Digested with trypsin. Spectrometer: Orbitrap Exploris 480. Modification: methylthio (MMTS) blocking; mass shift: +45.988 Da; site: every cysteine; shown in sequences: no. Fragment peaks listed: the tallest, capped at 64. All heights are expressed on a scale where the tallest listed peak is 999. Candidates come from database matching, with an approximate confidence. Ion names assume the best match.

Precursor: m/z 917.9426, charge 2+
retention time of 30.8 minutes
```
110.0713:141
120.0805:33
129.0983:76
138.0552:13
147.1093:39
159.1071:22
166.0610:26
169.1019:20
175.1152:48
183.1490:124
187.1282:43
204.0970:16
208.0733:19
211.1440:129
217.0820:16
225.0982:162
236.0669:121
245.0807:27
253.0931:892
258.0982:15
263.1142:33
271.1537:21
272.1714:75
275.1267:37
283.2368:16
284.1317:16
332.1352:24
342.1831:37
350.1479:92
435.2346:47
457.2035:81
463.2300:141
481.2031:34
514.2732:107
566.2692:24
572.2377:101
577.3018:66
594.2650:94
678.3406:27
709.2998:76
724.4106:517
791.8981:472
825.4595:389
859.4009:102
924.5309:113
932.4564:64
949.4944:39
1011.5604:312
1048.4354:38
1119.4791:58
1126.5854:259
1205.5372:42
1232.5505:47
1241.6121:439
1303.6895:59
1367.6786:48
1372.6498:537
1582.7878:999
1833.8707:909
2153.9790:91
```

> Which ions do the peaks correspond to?
272.1714 y2, 514.2732 y5, 724.4106 y7, 825.4595 y8, 924.5309 y9, 1011.5604 y10, 1126.5854 y11, 1241.6121 y12, 1372.6498 y13, 1582.7878 y15, 791.8981 y15++, 253.0931 b2, 350.1479 b3, 463.2300 b4, 594.2650 b5, 709.2998 b6, 332.1352 b3-H2O, 225.0982 a2, 435.2346 a4, 183.1490 int. PL-CO, 211.1440 int. PL, 342.1831 int. PLM, 572.2377 int. PLMDD, 110.0713 Imm-H

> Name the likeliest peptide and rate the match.
DHPLMDDSVTPIGGQPR
ID confidence: 99%

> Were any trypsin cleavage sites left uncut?
None were missed.

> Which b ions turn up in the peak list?
b2, b3, b4, b5 and b6.